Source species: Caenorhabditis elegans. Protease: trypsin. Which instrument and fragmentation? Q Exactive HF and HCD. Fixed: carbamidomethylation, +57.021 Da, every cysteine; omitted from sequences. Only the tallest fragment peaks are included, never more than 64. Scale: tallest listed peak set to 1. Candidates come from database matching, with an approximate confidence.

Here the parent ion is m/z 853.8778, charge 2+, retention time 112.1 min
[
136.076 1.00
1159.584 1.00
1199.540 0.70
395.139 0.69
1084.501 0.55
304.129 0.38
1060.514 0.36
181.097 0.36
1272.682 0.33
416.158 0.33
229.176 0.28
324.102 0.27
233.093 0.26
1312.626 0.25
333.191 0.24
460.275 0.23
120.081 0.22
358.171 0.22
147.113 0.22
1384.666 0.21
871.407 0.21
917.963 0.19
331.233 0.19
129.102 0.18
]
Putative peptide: YCAIDGGVFFEDGTR 80%; alternatively YCALDGGVFFEDGTR 10%
Mass alone cannot separate the I and L versions.
Measured neutral mass: 1705.741 Da
Identified fragments under the best match: 136.076 (imm. Y) | 1199.540 (y11) | 395.139 (b3) | 1084.501 (y10) | 324.102 (b2) | 1312.626 (y12) | 333.191 (y3) | 120.081 (imm. F) | 871.407 (y7)